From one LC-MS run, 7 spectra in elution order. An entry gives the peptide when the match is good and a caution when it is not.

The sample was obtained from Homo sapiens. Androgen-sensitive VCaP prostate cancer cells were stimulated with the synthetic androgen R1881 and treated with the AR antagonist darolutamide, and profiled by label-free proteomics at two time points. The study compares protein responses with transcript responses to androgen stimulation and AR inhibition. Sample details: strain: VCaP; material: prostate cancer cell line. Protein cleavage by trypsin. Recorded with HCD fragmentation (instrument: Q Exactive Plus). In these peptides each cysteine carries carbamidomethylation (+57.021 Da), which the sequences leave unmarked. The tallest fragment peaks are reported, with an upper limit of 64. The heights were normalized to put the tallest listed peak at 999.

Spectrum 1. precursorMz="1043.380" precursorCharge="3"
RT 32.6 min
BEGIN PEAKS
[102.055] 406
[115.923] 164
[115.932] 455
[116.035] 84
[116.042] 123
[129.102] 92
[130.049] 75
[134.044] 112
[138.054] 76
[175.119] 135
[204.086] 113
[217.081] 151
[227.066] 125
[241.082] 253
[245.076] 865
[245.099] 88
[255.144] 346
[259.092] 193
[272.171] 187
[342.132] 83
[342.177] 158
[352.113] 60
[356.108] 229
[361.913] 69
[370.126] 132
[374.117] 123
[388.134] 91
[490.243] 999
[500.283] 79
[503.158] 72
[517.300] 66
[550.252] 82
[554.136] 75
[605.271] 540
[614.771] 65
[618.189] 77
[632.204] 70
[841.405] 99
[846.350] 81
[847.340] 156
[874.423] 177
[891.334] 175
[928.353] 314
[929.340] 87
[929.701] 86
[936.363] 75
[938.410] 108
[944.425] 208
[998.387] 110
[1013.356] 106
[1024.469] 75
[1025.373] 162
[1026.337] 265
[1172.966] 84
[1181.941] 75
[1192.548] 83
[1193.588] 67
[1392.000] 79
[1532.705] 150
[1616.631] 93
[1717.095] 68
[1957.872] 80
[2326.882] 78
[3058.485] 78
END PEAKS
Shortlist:
- EEEEDDDEDEDEEDDVSEGSEVPESDR | 60%
- none of these | 40%
Measured neutral mass: 3127.118 Da
Fragment assignments: 175.119 (y1 +R); 259.092 (b2 +EE); 388.134 (b3 +E); 632.204 (b5 +ED); 245.099 (y4-NH3++); 241.082 (b2-H2O); 370.126 (b3-H2O); 102.055 (a1)

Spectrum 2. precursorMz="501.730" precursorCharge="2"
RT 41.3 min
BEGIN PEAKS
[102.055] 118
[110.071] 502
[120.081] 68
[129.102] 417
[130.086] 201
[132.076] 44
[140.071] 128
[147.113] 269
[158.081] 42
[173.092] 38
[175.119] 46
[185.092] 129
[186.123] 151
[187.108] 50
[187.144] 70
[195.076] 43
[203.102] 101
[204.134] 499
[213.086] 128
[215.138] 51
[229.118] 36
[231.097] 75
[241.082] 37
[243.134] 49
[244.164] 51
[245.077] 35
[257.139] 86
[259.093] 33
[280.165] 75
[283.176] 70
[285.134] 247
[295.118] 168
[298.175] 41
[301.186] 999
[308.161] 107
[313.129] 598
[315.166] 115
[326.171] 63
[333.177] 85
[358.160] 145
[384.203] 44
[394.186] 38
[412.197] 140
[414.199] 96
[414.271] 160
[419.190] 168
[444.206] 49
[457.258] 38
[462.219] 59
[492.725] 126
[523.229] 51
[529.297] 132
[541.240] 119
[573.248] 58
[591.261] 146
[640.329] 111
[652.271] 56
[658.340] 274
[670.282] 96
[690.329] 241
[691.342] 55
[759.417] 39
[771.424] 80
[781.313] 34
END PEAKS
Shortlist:
- [Formyl]-FHVEEEGK | 90%
Measured neutral mass: 1001.445 Da
Fragment assignments: 147.113 (y1 +K); 204.134 (y2 +G); 333.177 (y3 +E); 462.219 (y4 +E); 591.261 (y5 +E); 690.329 (y6 +V); 414.199 (y7++ +H); 313.129 (b2 +[Formyl]-FH); 412.197 (b3 +V); 541.240 (b4 +E); 670.282 (b5 +E); 129.102 (y1-H2O); 130.086 (y1-NH3); 186.123 (y2-H2O); 187.108 (y2-NH3); 315.166 (y3-H2O); 444.206 (y4-H2O); 573.248 (y5-H2O); 295.118 (b2-H2O); 394.186 (b3-H2O); 523.229 (b4-H2O); 652.271 (b5-H2O); 781.313 (b6-H2O); 285.134 (a2); 384.203 (a3); 492.725 (p-H2O++); 229.118 (internal VE); 231.097 (internal EE-CO); 241.082 (internal EE-H2O); 259.093 (internal EE); 358.160 (internal VEE); 102.055 (imm. E); 110.071 (imm. H); 120.081 (imm. F)

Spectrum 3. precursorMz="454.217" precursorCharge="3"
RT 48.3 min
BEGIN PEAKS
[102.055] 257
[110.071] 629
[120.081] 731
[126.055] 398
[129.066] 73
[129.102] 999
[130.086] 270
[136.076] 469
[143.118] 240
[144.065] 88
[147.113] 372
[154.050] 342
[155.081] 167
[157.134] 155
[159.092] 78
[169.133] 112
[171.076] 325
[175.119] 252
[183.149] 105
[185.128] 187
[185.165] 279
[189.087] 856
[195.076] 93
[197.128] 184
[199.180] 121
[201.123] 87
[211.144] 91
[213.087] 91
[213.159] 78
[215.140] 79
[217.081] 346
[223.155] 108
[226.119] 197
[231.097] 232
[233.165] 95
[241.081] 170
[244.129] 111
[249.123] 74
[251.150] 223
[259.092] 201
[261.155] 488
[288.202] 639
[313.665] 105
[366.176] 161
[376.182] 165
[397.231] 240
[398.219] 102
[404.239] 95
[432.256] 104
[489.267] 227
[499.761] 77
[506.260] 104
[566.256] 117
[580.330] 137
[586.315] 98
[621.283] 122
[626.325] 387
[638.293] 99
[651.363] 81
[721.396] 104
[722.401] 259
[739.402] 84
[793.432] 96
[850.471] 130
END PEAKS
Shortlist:
- SEEEFIHIN[Deamidated]NK | 95%
Source protein: Lysine--tRNA ligase (KARS1, Q15046)
Protein's organism: Homo sapiens
Measured neutral mass: 1359.629 Da
Fragment assignments: 147.113 (y1 +K); 261.155 (y2 +N); 376.182 (y3 +N[Deamidated]); 489.267 (y4 +I); 626.325 (y5 +H); 313.665 (y5++); 739.402 (y6 +I); 217.081 (b2 +SE); 129.102 (y1-H2O); 130.086 (y1-NH3); 244.129 (y2-NH3); 189.087 (a2); 366.176 (internal HIN[Deamidated]); 398.219 (internal FIH); 102.055 (imm. E); 110.071 (imm. H); 120.081 (imm. F)

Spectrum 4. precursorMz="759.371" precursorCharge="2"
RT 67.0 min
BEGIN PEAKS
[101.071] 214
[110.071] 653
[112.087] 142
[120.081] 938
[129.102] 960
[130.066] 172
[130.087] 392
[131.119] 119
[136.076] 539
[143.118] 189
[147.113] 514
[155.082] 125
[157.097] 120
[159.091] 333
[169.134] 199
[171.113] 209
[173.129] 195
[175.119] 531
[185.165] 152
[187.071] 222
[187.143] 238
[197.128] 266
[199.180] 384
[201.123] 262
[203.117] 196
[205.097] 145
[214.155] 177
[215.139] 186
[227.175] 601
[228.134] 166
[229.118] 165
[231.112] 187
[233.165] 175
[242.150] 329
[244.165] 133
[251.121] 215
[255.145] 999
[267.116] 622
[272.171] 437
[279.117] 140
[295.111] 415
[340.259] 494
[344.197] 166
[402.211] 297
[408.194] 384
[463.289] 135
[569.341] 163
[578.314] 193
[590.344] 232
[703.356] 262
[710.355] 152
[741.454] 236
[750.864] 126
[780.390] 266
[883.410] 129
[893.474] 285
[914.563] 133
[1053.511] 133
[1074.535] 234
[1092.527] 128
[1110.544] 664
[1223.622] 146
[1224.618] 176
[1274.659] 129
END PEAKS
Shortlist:
- M[Oxidation]FIGGLSW[Dioxidation]DTSKK | 85%
- none of these | 15%
Source protein: Heterogeneous nuclear ribonucleoprotein D-like (HNRNPDL, O14979)
Protein's organism: Homo sapiens
Measured neutral mass: 1516.727 Da
Fragment assignments: 147.113 (y1 +K); 463.289 (y4 +TSK); 578.314 (y5 +D); 883.410 (y7 +SW[Dioxidation]); 1053.511 (y9 +GL); 1110.544 (y10 +G); 1223.622 (y11 +I); 295.111 (b2 +M[Oxidation]F); 408.194 (b3 +I); 129.102 (y1-H2O); 130.087 (y1-NH3); 1092.527 (y10-H2O); 231.112 (b2-CH4SO); 344.197 (b3-CH4SO); 267.116 (a2); 750.864 (p-NH3++); 228.134 (internal IGG); 120.081 (imm. F); 159.091 (imm. W); 1224.618 (y11 M+1)

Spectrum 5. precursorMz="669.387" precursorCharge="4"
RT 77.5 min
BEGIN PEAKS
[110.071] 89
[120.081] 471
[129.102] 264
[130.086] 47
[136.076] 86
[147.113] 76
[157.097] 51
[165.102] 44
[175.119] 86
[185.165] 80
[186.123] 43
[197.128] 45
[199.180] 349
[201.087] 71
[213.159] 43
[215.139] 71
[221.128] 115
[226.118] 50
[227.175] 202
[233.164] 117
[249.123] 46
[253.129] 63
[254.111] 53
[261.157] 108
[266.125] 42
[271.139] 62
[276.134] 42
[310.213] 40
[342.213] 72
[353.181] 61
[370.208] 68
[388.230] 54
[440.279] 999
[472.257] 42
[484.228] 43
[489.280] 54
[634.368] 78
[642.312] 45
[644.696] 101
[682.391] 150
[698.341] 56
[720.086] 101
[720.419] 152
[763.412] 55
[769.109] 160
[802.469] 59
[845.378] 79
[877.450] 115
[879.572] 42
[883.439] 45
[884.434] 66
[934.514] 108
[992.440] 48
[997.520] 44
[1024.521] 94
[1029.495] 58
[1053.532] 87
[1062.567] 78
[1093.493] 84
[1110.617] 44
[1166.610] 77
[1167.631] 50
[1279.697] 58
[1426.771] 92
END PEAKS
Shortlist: no reliable match
Measured neutral mass: 2673.519 Da

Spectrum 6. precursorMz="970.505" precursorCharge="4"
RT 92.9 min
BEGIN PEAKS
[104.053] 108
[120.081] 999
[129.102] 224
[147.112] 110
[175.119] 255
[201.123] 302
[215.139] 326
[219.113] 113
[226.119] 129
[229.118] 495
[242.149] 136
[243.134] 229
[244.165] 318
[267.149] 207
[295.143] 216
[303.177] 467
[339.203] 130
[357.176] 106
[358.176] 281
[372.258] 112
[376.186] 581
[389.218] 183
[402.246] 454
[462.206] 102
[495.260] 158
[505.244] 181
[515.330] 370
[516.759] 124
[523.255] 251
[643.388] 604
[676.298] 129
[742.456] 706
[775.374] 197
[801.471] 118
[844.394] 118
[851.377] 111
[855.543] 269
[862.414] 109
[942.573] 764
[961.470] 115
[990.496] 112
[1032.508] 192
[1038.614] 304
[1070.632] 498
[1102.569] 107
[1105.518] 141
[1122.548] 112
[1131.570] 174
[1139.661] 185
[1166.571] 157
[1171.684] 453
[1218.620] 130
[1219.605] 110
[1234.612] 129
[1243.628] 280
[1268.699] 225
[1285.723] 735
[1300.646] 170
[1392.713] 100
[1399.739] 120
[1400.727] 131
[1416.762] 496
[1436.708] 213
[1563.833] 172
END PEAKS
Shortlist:
- EIIQDVTLHDLDVANARPQGGQDILSMM[Oxidation]GQLMKPK as its M+1 isotope | 25%
- EIIQDVTLHDLDVANARPQGGQDILSM[Oxidation]MGQLMKPK as its M+1 isotope | 25%
- none of these | 50%
Measured neutral mass: 3877.991 Da (M+1 peak)
Fragment assignments (best match): 147.112 (y1 +K); 244.165 (y2 +P); 372.258 (y3 +K); 801.471 (y7); 1166.571 (y10 +SMM[Oxidation]); 243.134 (b2 +EI); 1392.713 (b12); 1243.628 (b23++); 129.102 (y1-H2O); 1102.569 (y10-CH4SO); 1234.612 (b23-H2O++); 215.139 (a2); 104.053 (imm. M)

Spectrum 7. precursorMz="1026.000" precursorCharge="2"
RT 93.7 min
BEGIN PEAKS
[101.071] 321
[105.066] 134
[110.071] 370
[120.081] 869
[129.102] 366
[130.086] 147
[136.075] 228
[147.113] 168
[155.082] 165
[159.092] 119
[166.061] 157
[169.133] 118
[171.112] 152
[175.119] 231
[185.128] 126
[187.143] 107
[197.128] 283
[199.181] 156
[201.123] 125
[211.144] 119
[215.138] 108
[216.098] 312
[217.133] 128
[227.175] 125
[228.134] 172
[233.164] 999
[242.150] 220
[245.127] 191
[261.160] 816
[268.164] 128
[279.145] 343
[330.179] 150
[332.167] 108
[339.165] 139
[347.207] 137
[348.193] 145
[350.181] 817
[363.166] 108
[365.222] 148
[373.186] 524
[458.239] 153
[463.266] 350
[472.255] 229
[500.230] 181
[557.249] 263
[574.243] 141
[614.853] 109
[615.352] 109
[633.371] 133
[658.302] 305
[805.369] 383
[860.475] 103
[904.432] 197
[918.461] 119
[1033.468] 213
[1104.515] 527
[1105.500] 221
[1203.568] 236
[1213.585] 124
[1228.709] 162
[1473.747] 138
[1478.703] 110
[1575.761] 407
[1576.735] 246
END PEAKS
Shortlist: not identified
Measured neutral mass: 2049.985 Da